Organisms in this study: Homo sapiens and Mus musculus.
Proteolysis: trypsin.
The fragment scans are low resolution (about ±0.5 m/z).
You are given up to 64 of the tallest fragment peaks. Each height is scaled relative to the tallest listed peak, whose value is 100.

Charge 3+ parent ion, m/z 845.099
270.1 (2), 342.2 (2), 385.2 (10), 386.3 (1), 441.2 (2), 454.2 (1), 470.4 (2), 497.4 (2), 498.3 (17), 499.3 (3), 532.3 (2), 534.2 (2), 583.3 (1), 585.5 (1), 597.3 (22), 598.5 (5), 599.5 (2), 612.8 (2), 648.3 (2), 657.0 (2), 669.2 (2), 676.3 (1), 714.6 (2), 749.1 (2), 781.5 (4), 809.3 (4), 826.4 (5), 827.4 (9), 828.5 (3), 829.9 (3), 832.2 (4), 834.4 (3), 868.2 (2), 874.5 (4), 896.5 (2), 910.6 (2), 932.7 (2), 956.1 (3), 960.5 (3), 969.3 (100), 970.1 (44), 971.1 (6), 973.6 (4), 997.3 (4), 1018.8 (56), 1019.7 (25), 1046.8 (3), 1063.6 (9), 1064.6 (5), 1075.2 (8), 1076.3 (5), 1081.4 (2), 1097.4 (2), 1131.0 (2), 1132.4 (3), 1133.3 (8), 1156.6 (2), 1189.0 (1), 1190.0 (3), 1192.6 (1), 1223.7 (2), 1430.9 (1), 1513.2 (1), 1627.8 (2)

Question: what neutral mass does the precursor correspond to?
It comes to 2532.275 Da, via (m/z − 1.00728) × 3.

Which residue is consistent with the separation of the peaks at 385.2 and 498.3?
The distance between the peaks is 113.1, which fits the residue mass of leucine or isoleucine (L/I), 113.1.

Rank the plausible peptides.
[+43.0058]-ILDIVPPTFSALC[+57.0215]PANPTC[+57.0215]IYK (fairly confident)

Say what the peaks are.
385.2: b3, 386.3: b3+i, 498.3: b4, 499.3: b4+i, 532.3: y9^2, 583.3: y4, 597.3: b5, 598.5: b5+i, 781.5: y6, 874.5: b8-H2O, 969.3: y17^2, 1018.8: y18^2, 1063.6: y9, 1064.6: y9+i, 1075.2: y19^2, 1223.7: y10

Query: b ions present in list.
b3, b4 and b5.

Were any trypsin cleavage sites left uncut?
There are none.

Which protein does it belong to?
Nuclear cap-binding protein subunit 1 (NCBP1, Q09161, Homo sapiens), residues 465 to 486 (shared; other genes: 1).